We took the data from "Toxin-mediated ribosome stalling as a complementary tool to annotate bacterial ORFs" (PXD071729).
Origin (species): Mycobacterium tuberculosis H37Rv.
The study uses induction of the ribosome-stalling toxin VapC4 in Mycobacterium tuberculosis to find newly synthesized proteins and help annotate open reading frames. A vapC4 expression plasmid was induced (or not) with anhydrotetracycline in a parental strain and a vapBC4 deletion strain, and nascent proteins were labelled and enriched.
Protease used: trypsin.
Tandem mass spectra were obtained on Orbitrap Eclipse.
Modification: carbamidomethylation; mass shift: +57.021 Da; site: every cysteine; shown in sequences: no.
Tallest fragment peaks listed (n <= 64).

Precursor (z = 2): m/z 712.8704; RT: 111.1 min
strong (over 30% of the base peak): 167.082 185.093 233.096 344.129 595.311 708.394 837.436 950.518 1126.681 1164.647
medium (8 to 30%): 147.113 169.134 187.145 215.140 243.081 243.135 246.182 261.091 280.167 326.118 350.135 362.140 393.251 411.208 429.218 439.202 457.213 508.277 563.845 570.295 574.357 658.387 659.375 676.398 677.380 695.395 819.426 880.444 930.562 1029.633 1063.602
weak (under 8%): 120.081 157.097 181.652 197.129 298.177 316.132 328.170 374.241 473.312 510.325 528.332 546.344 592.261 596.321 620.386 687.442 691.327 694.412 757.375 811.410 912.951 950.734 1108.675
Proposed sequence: EMTLLELSDFVK
P(correct): 0.99
Mods: none
Molecular formula: C64H105N13O21S
Intensity explained: 57%
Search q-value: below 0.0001
Protein: Large ribosomal subunit protein bL12 (rplL, P9WHE3)
Residues: 15-26
Taxon: Mycobacterium tuberculosis
Measured neutral mass: 1423.726 Da
Order not fixed by the main ion series: E1-M2
What each peak is: y8 = 950.518; y7 = 837.436; b3-H2O = 344.129; y6 = 708.394; y10 = 1164.647; a2 = 233.096; y5 = 595.311; y9 = 1063.602; b4-H2O = 457.213; internal-TL-CO = 187.145; b3 = 362.140; b2 = 261.091; y7-H2O = 819.426; y3 = 393.251; internal-TL = 215.140; y4 = 508.277; b2-H2O = 243.081; internal-LE = 243.135; y1 = 147.113; internal-SDF = 350.135; b5-H2O = 570.295; y2 = 246.182; internal-TL-H2O = 197.129; immonium F = 120.081